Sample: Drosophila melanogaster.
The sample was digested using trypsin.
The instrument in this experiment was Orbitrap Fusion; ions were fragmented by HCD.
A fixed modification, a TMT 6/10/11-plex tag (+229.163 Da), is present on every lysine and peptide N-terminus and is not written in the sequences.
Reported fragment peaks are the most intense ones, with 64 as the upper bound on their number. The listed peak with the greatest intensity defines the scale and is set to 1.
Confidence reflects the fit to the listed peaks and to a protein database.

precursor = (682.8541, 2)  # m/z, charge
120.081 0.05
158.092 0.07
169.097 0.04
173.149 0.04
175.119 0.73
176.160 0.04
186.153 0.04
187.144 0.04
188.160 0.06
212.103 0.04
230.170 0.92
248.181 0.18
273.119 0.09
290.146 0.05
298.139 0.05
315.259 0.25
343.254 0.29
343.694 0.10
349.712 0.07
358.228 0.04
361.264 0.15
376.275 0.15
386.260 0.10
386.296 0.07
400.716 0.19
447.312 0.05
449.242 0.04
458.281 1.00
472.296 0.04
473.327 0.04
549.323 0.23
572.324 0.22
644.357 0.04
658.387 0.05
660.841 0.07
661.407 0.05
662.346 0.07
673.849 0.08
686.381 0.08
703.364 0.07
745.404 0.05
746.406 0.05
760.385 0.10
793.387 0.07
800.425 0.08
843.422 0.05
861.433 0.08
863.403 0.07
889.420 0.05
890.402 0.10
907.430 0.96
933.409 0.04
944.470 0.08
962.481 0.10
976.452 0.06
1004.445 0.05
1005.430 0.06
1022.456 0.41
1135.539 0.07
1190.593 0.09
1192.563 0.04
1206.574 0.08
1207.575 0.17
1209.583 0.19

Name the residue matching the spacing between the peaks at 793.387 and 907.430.
The residue mass of asparagine (N) is 114.043, which matches the gap of 114.043.

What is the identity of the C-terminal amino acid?
R = arginine.

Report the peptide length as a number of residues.
Its length is 10 residues.

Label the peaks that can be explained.
158.09 = y1-NH3 | 175.12 = y1 | 230.17 = tag ion | 273.12 = y2-NH3 | 290.15 = y2 | 315.26 = a1 | 343.25 = b1 | 458.28 = b2 | 572.32 = b3 | 662.35 = y6 | 673.85 = prec-H2O^2 | 703.36 = b4 | 760.39 = b5 | 793.39 = y7 | 843.42 = b6-H2O | 861.43 = b6 | 889.42 = y8-H2O | 890.40 = y8-NH3 | 907.43 = y8 | 944.47 = b7-H2O | 962.48 = b7 | 1004.45 = y9-H2O | 1005.43 = y9-NH3 | 1022.46 = y9 | 1190.59 = b9

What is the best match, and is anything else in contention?
LDNMGTTIDR
Match confidence: very strong, 99%
Other candidates: n/a

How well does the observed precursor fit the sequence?
The deviation from the calculated m/z of 682.8557 is -2.3 ppm.

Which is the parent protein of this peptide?
Presequence protease, mitochondrial (CG3107, Q9V9E3), residues 340 to 349.

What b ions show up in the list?
b1, b2, b3, b4, b5, b6, b7 and b9.

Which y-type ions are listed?
y1, y2, y6, y7, y8 and y9.